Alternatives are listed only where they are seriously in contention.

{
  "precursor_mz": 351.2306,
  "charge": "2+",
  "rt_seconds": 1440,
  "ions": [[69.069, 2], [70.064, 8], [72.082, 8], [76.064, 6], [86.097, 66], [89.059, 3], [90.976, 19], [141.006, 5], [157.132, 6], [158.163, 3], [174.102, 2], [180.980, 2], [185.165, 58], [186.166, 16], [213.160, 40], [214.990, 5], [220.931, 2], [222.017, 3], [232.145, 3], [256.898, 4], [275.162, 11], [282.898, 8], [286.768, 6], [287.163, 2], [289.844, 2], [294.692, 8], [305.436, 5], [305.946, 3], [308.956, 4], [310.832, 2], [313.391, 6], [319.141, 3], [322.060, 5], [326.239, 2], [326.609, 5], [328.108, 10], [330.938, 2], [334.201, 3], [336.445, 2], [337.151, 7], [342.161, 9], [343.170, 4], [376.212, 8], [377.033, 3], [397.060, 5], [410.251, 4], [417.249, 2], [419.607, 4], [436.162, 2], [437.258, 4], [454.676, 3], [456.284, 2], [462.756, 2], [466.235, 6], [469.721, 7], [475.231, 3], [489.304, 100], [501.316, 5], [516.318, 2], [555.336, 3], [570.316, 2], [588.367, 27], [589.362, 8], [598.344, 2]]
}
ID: LVIGTAK
How sure: 35%
Alternatives: IVITGAK (15%); other (50%)
Another sequence also explains some of the peaks.
Precursor neutral mass: 700.447 Da
Peak identities (best match):
mz,ion
72.082,imm. V
86.097,imm. L/I
185.165,a2
213.160,b2
294.692,y6++
326.239,b3
376.212,y4
489.304,y5
588.367,y6

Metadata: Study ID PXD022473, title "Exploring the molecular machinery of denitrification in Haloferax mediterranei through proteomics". The sample is from Haloferax mediterranei ATCC 33500. Experimental condition: strain: R-4 (ATCC 33500); material: membrane fraction (detergent micelles); genotype: wild type; treatment: anaerobic with 50 mM nitrate (denitrifying); time: 6 days anaerobic incubation; medium: 20% salt water with 0.5% yeast extract; extract: Triton X-100 solubilised membrane proteins; method: reversed-phase peptide LC, positive ESI QTOF, Auto MS/MS. Digestion of the proteins employed trypsin. The peptide ions were fragmented by CID.